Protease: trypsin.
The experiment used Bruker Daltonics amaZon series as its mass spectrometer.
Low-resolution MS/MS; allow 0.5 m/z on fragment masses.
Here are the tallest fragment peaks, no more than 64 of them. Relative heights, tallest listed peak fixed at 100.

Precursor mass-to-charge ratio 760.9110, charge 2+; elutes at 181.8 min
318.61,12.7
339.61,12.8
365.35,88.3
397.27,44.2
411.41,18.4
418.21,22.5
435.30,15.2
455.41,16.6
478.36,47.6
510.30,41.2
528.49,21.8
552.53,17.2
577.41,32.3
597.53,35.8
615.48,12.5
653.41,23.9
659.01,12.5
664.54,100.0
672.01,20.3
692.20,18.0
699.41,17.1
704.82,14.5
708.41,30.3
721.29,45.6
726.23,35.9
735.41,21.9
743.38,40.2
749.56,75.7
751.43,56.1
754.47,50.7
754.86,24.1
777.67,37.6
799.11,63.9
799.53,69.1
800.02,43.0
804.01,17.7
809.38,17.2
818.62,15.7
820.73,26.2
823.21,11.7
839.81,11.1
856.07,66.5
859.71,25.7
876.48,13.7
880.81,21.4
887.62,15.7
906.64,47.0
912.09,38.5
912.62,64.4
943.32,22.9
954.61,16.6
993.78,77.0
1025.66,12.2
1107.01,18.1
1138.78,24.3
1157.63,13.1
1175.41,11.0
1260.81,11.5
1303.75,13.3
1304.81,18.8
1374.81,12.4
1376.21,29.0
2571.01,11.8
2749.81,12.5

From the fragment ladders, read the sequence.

Precursor record: m/z 760.9110 | charge 2+ | neutral mass 1519.807 Da.

We read the y series from the C-terminus, starting from water plus a proton (19.018):
y? 365.35: +346.33 = maybe C(+57.02) + W; order not shown
y? 478.36: +113.01 = L/I
y? 577.41: +99.05 = V
y? 664.54: +87.13 = S
y? 777.67: +113.13 = L/I
y? 906.64: +128.97 = E
y? 993.78: +87.14 = S
y? 1107.01: +113.23 = L/I
Spacing between the final y ion and MH+: 413.80 = a stretch of undetermined residues

We read the b series from the N-terminus, starting from a proton (1.007):
b? 528.49: +527.48 = a stretch of undetermined residues
b? 615.48: +86.99 = S
b? 1303.75: +688.27 = a stretch of undetermined residues
b? 1374.81: +71.06 = A
Last b ion to MH+ minus water: 127.99 = K/Q

The complement of y 365.35 lies 147.28 from b 1303.75: F

Reading, N- to C-terminus: [413.80 Da]LSELSVLFA(K/Q) (unresolved stretches are given as masses). Any L could be I.

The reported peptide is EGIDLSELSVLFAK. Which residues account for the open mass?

- EGID: calculated 414.175, observed 413.80
Peptide mass: 1519.813 Da (calculated).

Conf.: 99%
Fragment annotation:
y3	365.35
b4-18	397.27
y4	478.36
b5-18	510.30
b5	528.49
y5	577.41
b6-18	597.53
b6	615.48
y12-18^2+	659.01
y6	664.54
precursor-18^2+	751.43
y7	777.67
y8	906.64
y9	993.78
b10-18	1025.66
y10	1107.01
b11-18	1138.78
b12	1303.75
b13	1374.81